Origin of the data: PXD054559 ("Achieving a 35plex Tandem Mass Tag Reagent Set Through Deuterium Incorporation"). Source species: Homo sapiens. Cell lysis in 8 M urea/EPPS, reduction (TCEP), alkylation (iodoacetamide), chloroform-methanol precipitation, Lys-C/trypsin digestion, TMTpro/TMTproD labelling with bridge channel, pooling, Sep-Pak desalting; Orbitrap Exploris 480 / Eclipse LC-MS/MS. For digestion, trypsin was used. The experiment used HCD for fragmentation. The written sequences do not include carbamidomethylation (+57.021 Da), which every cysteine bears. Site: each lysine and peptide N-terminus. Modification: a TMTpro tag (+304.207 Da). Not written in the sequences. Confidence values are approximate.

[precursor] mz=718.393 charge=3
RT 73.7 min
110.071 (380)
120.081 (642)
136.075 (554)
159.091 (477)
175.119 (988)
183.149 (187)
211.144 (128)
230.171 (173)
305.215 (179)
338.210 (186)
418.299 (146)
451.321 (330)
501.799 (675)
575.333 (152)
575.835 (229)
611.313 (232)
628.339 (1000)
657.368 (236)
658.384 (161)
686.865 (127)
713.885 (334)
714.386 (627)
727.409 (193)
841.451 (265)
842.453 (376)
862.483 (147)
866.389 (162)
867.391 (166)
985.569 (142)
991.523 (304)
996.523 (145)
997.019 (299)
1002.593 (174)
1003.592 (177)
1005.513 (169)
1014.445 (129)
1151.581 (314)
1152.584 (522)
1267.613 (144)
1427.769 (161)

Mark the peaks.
{"175.119": "y1", "628.339": "y5", "727.409": "y6", "841.451": "y7", "1151.581": "y9", "338.210": "b3^2", "1002.593": "b6", "501.799": "b6^2", "575.333": "b7^2", "713.885": "b9^2", "611.313": "y5-17", "658.384": "b3-17", "985.569": "b6-17", "183.149": "int PI-28", "211.144": "int PI", "120.081": "immonium F", "136.075": "immonium Y", "305.215": "tag ion", "1003.592": "b6 13C"}

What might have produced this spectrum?
VRDVLDFYNVPIQDR, confident, 99%

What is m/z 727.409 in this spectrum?
mz=727.409; ion=y6; description=the last 6 residues (VPIQDR), charge 1+